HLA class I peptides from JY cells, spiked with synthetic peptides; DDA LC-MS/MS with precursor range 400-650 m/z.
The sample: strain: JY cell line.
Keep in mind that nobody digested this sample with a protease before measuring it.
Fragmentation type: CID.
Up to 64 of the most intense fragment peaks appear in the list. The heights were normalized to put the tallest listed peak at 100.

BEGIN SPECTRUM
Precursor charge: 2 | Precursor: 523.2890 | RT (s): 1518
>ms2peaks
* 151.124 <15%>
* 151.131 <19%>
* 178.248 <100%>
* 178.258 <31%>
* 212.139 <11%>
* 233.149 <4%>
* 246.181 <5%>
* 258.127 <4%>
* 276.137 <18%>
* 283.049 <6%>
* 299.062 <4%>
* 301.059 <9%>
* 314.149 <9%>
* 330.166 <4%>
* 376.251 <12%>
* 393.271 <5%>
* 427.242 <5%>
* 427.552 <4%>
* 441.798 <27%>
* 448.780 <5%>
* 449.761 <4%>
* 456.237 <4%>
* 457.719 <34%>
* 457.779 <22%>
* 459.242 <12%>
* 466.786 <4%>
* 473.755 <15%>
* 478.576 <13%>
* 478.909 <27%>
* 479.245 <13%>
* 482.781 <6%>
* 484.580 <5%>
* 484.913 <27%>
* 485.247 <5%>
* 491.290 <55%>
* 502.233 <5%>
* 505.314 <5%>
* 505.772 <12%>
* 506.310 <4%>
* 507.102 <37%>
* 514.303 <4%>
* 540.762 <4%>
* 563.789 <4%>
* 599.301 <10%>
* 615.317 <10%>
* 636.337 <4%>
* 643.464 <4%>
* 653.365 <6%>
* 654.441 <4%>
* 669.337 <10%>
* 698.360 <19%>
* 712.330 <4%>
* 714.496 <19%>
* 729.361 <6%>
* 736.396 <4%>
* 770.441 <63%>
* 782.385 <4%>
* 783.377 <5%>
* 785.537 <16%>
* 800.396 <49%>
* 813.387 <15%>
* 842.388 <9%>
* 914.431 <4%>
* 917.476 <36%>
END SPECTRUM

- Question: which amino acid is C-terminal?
  Valine (V).

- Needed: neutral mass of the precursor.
  The calculation (m/z − 1.00728) × 2 returns 1044.563 Da.

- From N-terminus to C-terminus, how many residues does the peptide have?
  9 residues long.

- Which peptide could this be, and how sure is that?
  KM[Oxidation]PEINAKV, 99%

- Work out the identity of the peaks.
  b2-CH4SO	212.14
y2	246.18
b2-H2O	258.13
b2	276.14
y8-CH4SO 2+	427.24
b8-NH3 2+	456.24
y8 2+	459.24
p-CH4SO 2+	491.29
b4	502.23
b5	615.32
internal PEINAK	653.37
b6-NH3	712.33
b6	729.36
b7-CH4SO	736.40
y7	770.44
b7-H2O	782.39
b7-NH3	783.38
b7	800.40
y8	917.48